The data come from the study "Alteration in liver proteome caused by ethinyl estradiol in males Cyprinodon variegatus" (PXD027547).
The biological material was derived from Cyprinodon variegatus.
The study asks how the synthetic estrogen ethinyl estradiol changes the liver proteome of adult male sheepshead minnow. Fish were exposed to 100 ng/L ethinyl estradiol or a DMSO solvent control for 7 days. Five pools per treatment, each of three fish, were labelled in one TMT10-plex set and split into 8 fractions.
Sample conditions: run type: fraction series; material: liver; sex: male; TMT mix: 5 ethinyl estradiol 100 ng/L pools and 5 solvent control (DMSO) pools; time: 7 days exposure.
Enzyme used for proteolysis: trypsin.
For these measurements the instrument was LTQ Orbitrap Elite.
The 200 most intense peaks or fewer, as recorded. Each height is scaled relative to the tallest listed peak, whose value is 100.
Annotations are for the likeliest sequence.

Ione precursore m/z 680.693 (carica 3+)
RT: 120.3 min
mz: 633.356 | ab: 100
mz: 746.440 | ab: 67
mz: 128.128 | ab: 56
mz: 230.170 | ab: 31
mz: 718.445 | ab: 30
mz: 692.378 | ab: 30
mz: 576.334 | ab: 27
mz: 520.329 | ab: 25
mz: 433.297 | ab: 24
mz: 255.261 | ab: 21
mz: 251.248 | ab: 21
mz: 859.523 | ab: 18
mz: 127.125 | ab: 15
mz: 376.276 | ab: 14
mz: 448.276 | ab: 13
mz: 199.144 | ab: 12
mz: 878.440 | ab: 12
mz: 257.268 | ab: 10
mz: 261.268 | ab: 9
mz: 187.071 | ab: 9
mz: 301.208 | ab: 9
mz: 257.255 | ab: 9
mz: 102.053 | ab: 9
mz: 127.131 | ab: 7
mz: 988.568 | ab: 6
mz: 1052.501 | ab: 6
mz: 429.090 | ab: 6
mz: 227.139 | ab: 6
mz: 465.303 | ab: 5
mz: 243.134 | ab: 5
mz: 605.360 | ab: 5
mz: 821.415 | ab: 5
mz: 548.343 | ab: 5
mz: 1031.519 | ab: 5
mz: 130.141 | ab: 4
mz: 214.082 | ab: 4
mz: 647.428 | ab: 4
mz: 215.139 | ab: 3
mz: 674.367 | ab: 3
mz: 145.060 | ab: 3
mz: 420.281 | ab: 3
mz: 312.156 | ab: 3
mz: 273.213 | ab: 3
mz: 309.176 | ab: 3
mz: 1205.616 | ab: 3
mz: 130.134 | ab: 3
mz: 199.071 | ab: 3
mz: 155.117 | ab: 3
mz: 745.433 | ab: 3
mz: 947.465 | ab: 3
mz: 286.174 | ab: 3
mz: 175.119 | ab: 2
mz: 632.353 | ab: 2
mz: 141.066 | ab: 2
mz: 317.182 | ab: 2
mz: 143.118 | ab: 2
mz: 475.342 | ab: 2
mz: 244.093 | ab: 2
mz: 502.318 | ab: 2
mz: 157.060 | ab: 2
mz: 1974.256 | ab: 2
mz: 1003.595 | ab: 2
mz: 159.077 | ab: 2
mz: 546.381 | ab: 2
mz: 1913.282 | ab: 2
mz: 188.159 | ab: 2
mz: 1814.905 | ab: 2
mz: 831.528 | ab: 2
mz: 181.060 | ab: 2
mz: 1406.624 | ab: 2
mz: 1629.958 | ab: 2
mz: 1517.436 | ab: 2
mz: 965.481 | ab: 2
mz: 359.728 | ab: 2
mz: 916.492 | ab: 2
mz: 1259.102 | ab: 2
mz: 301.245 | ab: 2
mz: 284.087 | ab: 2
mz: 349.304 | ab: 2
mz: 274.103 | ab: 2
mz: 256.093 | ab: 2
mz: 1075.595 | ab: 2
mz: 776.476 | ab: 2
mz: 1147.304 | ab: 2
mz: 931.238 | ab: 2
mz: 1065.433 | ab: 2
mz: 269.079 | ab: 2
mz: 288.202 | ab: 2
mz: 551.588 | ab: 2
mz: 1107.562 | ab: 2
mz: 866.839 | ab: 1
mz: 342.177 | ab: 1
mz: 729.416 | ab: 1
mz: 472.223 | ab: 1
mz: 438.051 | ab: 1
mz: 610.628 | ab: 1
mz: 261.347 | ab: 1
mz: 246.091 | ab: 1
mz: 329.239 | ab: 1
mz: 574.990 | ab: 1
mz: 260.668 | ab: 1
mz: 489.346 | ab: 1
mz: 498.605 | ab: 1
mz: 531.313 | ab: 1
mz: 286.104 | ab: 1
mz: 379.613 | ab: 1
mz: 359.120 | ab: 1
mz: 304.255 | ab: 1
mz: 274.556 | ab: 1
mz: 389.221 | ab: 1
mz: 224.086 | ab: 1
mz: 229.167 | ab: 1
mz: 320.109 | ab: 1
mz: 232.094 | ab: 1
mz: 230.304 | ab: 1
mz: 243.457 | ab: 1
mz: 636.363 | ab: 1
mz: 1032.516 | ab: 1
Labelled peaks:
- 376.276: y_1
- 433.297: y_2
- 520.329: y_3
- 260.668: y_3^2
- 692.378: y_5
- 821.415: y_6
- 878.440: y_7
- 965.481: y_8
- 1052.501: y_9
- 301.208: b_1
- 448.276: b_2
- 576.334: b_3
- 633.356: b_4
- 746.440: b_5
- 859.523: b_6
- 988.568: b_7
- 1075.595: b_8
- 502.318: y_3-H2O
- 309.176: y_4-H2O^2
- 674.367: y_5-H2O
- 947.465: y_8-H2O
- 729.416: b_5-NH3
- 273.213: a_1
- 420.281: a_2
- 548.343: a_3
- 605.360: a_4
- 718.445: a_5
- 831.528: a_6
- 145.060: internal-SG
- 159.077: internal-GE-CO
- 187.071: internal-GE
- 214.082: internal-SSG-H2O
- 215.139: internal-LE-CO
- 232.094: internal-SSG
- 243.134: internal-LE
- 244.093: internal-GEG
- 256.093: internal-SGE-H2O
- 274.103: internal-SGE
- 359.120: internal-GEGD
- 230.170: tag ion
- 127.125: reporter ion
- 127.131: reporter ion
- 128.128: reporter ion
- 130.134: reporter ion
- 130.141: reporter ion
Proposed sequence: (+229.16)-AFQGILESSGEGDSGK(+229.16)
ID confidence: almost certain
Runners-up: none close
Chemical formula: C82[13C]8H144N20[15N]2O31
Explained intensity: 72%
Measured neutral mass: 2039.057 Da